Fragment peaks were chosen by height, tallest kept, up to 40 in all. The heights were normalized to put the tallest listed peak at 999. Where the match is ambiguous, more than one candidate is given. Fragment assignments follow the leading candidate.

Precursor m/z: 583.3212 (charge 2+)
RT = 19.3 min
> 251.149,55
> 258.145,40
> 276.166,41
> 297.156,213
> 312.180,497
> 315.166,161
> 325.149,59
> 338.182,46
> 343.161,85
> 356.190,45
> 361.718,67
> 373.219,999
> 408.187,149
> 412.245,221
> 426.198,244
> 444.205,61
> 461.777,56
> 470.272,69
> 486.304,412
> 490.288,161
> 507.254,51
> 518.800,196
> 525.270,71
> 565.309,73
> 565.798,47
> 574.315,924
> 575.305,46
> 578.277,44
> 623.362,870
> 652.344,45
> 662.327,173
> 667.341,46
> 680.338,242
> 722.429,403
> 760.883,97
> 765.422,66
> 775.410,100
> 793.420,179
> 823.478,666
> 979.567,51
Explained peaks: 251.149 internal HI, 258.145 internal GVT, 276.166 y2, 315.166 a4, 325.149 b4-H2O, 338.182 internal TVH, 343.161 b4, 356.190 y3-NH3, 361.718 y6^2, 373.219 y3, 412.245 y7^2, 426.198 b5-H2O, 444.205 b5, 461.777 y8^2, 486.304 y4, 490.288 y9^2, 518.800 y10^2, 525.270 b6-H2O, 574.315 prec-H2O^2, 623.362 y5, 652.344 a7, 662.327 b7-H2O, 680.338 b7, 722.429 y6, 765.422 a8, 775.410 b8-H2O, 793.420 b8, 823.478 y7, 979.567 y9
Interpretation: EGGVTVHIPTR
Estimated probability: 0.99
Alternatives: none
Chemical formula: C50H84N16O16 | Calculated mass: 1164.6251 Da | Precursor mass error: +2.3 ppm | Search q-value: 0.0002 | Protein match: Aconitate hydratase (acnA, Q1DCK3) | Location: 752-762 | Neutral mass: 1164.628 Da | Termini: one end was not made by the enzyme | Residues whose order the peaks leave open: T10-R11

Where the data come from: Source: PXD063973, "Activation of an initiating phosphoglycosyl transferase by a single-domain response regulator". Sample: Myxococcus xanthus DK 1622. Sample details: strain: DK1622 background; material: cells. Proteolysis: trypsin. Instrument = Orbitrap Exploris 480; fragmentation = HCD.